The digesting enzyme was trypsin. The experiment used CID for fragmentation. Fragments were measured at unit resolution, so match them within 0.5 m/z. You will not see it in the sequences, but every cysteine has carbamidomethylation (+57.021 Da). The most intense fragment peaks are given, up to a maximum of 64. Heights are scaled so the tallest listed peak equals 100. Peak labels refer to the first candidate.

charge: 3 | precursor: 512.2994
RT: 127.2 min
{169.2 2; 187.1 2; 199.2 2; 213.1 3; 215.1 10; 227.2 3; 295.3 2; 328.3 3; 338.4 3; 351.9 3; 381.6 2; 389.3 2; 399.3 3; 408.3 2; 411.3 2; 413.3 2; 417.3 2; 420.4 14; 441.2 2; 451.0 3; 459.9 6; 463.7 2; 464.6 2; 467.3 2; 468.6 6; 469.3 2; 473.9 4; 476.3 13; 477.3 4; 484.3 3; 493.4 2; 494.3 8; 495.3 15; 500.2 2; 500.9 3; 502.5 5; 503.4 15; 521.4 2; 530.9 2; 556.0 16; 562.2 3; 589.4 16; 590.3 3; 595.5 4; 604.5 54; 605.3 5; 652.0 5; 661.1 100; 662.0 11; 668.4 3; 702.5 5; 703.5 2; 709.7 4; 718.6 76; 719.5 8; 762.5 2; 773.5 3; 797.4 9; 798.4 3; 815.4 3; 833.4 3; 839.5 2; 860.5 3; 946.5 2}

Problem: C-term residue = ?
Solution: Lysine, i.e. K.

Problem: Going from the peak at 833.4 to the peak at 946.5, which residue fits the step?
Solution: Spacing 113.1 -> leucine or isoleucine (L/I), residue mass 113.1.

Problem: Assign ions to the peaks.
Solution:
y3 +LEK	389.3
y4 +S	476.3
y5 +L	589.4
y6 +I	702.5
y7 +A	773.5
y8 +S	860.5
y10^2+ +HL	556.0
y11^2+ +P	604.5
y12^2+ +L	661.1
y13^2+ +D	718.6
b2 +VD	215.1
b3 +L	328.3
b5 +PH	562.2
b7 +LS	762.5
b8 +A	833.4
b8^2+	417.3
b9 +I	946.5
a2	187.1
y4 M+1	477.3
y5 M+1	590.3
y6 M+1	703.5

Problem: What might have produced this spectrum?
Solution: VDLPHLSAILSLEK, confident, 99%

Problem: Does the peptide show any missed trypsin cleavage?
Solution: No, none.

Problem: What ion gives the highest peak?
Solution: Peak m/z 661.1 -> y12^2+: the last 12 residues (LPHLSAILSLEK), charge 2+.